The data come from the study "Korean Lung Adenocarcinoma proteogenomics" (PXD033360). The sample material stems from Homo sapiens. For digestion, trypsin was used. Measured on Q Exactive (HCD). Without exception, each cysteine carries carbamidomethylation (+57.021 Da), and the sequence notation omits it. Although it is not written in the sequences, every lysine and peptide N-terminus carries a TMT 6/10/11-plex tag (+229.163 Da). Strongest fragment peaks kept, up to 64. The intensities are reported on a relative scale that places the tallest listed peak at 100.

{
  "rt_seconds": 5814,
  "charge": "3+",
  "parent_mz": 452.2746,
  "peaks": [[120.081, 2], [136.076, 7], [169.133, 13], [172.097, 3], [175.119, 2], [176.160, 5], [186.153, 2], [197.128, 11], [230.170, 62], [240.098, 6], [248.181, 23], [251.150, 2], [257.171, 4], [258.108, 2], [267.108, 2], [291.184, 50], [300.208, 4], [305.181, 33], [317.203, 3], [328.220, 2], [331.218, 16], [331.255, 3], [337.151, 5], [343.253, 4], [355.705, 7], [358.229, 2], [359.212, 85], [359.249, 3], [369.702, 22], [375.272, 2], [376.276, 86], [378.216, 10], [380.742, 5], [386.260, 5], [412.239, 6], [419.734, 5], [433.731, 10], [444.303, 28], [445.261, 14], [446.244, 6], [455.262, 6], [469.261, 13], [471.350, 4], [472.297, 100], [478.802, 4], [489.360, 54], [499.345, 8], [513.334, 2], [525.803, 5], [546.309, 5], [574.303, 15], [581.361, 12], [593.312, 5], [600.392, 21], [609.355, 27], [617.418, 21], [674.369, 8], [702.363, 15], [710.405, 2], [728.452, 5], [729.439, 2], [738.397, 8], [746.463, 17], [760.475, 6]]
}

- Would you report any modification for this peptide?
  No modification to report.

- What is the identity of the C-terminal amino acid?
  K, that is, lysine.

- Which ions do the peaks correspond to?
    376.276 y1
  489.360 y2
  617.418 y3
  746.463 y4
  359.212 b1
  472.297 b2
  609.355 b3
  305.181 b3²⁺
  738.397 b4
  369.702 b4²⁺
  433.731 b5²⁺
  359.249 y1-NH3
  471.350 y2-H2O
  600.392 y3-NH3
  728.452 y4-H2O
  729.439 y4-NH3
  331.218 a1
  444.303 a2
  581.361 a3
  710.405 a4
  240.098 internal EQ-H2O
  251.150 internal IH
  258.108 internal EQ
  267.108 internal HE
  230.170 intact tag

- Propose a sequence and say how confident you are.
  1) EIHEQLK 0.99

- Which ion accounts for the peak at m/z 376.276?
  It is y1 at m/z 376.276: the last residue (K), charge 1+.